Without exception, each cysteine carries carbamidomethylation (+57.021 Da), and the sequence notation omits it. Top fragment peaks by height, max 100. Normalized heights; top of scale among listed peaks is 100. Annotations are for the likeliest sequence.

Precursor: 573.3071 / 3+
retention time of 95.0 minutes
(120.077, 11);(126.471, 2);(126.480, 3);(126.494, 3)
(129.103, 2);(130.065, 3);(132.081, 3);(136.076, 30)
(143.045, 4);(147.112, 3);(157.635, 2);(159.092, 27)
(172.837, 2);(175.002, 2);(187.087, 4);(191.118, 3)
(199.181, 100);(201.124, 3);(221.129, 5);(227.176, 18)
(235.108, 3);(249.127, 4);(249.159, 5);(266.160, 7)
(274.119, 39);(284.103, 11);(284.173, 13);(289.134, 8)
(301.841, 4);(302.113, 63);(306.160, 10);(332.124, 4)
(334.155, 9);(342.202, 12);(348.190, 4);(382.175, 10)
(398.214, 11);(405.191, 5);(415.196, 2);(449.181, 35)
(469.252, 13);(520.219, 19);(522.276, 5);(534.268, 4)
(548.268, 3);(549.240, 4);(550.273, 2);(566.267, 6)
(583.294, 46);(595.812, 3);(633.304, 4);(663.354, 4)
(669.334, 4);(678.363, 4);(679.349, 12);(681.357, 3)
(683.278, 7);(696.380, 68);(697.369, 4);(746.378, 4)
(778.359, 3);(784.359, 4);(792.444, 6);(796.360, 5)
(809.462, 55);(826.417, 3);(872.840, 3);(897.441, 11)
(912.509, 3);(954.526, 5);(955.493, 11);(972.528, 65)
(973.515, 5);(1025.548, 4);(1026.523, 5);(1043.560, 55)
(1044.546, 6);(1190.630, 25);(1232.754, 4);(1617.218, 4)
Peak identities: 147.11 is y1 +K; 284.17 is y2 +H; 398.21 is y3 +N; 469.25 is y4 +A; 583.29 is y5 +N; 696.38 is y6 +L; 809.46 is y7 +I; 972.53 is y8 +Y; 1043.56 is y9 +A; 1190.63 is y10 +F; 595.81 is y10++; 227.18 is b2 +LL; 342.20 is b3 +D; 746.38 is b6 +WFA; 129.10 is y1-H2O; 266.16 is y2-H2O; 566.27 is y5-NH3; 679.35 is y6-NH3; 792.44 is y7-NH3; 955.49 is y8-NH3; 199.18 is a2; 235.11 is internal AY; 274.12 is internal DW-CO; 302.11 is internal DW; 306.16 is internal WF-CO; 334.16 is internal WF; 348.19 is internal AYI; 382.18 is internal FAY; 405.19 is internal WFA; 415.20 is internal LDW; 449.18 is internal DWF; 520.22 is internal DWFA; 136.08 is imm. Y; 159.09 is imm. W
Interpretation: LLDWFAYILNANHK [0.99]
Elemental formula: C83H120N20O20
Monoisotopic mass: 1716.8988 Da
Matched intensity: 80%
Backbone bonds with an ion: 12 of 13
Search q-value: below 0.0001
Species: Sordaria macrospora
Order not fixed by the main ion series: none

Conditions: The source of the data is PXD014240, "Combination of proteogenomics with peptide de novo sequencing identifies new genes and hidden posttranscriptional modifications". In terms of species, the sample is from Sordaria macrospora. Recorded for this sample: strain: R19027 (wild type); genotype: wild type; genome: PRJNA391581; material: mycelium; time: 7 days; medium: BMM liquid medium; method: trypsin digestion, pH 8. enzyme=trypsin.